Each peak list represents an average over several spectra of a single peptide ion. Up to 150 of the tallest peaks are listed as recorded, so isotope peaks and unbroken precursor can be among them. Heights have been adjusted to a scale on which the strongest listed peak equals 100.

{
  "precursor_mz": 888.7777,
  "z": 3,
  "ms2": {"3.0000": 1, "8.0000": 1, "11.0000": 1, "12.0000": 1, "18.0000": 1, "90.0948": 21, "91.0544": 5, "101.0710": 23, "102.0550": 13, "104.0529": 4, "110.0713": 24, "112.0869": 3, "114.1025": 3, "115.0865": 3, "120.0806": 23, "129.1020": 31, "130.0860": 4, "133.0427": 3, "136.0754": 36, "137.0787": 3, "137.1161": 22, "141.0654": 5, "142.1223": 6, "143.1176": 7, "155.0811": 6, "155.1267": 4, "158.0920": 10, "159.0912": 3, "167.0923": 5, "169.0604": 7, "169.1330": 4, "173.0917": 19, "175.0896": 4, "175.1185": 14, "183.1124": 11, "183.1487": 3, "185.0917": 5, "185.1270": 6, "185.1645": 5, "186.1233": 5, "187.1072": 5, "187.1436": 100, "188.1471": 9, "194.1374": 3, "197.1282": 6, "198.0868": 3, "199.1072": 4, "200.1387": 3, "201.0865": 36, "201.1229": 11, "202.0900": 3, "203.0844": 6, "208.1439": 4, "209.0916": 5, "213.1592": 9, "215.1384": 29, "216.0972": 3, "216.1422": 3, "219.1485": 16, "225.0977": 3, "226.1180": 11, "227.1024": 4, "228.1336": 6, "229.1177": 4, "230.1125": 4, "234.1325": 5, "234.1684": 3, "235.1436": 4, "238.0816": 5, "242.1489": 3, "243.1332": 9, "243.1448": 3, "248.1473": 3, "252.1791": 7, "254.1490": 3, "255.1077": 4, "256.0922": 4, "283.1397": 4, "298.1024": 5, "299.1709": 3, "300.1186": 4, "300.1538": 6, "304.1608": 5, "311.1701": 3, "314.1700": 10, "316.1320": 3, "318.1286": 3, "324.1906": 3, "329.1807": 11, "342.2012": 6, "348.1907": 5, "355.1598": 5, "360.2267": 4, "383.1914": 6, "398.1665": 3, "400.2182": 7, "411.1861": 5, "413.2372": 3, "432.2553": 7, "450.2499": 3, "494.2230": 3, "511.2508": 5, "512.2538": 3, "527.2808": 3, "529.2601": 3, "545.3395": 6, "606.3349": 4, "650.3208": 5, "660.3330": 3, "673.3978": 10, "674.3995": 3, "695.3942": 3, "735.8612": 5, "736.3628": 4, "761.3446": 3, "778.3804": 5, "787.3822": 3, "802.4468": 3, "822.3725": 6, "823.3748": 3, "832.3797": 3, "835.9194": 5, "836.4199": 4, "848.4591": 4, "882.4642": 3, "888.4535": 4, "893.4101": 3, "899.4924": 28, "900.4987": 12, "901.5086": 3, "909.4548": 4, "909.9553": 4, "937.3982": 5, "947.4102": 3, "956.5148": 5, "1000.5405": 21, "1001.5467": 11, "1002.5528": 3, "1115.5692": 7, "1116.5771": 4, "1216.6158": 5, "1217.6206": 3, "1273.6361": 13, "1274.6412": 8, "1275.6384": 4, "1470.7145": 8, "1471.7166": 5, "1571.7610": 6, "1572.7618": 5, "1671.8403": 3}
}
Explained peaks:
175.1185: y_1
304.1608: y_2
432.2553: y_3
545.3395: y_4
673.3978: y_5
802.4468: y_6
899.4924: y_7
450.2499: y_7^2+
1000.5405: y_8
1115.5692: y_9
1216.6158: y_10
1273.6361: y_11
215.1384: b_2
329.1807: b_3
400.2182: b_4
529.2601: b_5
158.0920: y_1-17
882.4642: y_7-17
197.1282: b_2-18
311.1701: b_3-18
383.1914: b_4-17
511.2508: b_5-18
187.1436: a_2
299.1709: LNA internal
300.1186: TDT-18 internal
314.1700: AEI internal
318.1286: TDT internal
324.1906: EIV-18 internal
342.2012: EIV internal
355.1598: PEQ internal
360.2267: IVF internal
413.2372: AEIV internal
101.0710: imm(Q)
102.0550: imm(E)
104.0529: imm(M)
112.0869: imm(R-17)
120.0806: imm(F)
188.1471: a_2 13C
216.1422: b_2 13C
512.2538: b_5-18 13C
674.3995: y_5 13C
900.4987: y_7 13C
901.5086: y_7 13C2
1001.5467: y_8 13C
1002.5528: y_8 13C2
1116.5771: y_9 13C
1217.6206: y_10 13C
1274.6412: y_11 13C
1275.6384: y_11 13C2
Matches:
#1 TLNAEIVFVM[Oxidation]S[Acetyl]QGTDTPEQLKER: confident
PTMs: oxidation on M10 and acetylation on S11 | Share of listed intensity explained: 44% | Backbone bonds with an ion: 15 of 22 | Residues the ladder does not order: T1-L2, I6-Q12

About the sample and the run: Sampled organism(s): Escherichia coli. Fragmentation technique: HCD.